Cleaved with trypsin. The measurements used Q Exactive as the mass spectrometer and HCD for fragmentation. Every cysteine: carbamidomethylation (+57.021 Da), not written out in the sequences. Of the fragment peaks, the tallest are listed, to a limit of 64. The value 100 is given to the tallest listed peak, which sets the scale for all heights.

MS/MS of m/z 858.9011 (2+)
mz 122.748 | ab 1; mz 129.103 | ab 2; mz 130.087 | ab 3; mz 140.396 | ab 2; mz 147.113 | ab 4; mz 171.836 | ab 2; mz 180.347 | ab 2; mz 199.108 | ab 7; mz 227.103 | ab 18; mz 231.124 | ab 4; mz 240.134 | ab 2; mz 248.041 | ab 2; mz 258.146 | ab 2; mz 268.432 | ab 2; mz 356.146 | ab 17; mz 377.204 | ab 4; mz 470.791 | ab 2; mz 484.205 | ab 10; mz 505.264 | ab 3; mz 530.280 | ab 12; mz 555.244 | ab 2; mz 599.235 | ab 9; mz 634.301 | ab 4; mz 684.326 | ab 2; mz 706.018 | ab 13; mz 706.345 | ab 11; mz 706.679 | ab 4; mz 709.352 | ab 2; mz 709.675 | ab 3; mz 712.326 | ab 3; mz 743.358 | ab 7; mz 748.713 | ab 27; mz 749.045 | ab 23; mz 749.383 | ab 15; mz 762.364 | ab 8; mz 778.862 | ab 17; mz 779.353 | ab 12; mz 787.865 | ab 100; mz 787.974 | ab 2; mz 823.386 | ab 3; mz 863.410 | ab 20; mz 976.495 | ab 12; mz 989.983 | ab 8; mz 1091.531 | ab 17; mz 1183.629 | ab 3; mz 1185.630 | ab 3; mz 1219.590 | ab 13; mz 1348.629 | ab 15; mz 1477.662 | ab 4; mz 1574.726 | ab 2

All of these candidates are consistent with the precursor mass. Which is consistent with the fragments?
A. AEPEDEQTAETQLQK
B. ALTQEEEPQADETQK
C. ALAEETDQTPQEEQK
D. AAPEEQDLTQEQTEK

Select D (AAPEEQDLTQEQTEK).

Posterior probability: 0.99
Marked peaks: 129.103 -> y(1)-H2O, 130.087 -> y(1)-NH3, 147.113 -> y(1), 199.108 -> internal-PE-CO, 227.103 -> internal-PE, 240.134 -> b(3), 258.146 -> y(2)-H2O, 356.146 -> internal-PEE, 377.204 -> y(3), 484.205 -> internal-PEEQ, 505.264 -> y(4), 599.235 -> internal-PEEQD, 634.301 -> y(5), 762.364 -> y(6), 778.862 -> y(13)-H2O^2, 779.353 -> y(13)-NH3^2, 787.865 -> y(13)^2, 823.386 -> y(14)^2, 863.410 -> y(7), 976.495 -> y(8), 1091.531 -> y(9), 1219.590 -> y(10), 1348.629 -> y(11), 1477.662 -> y(12), 1574.726 -> y(13)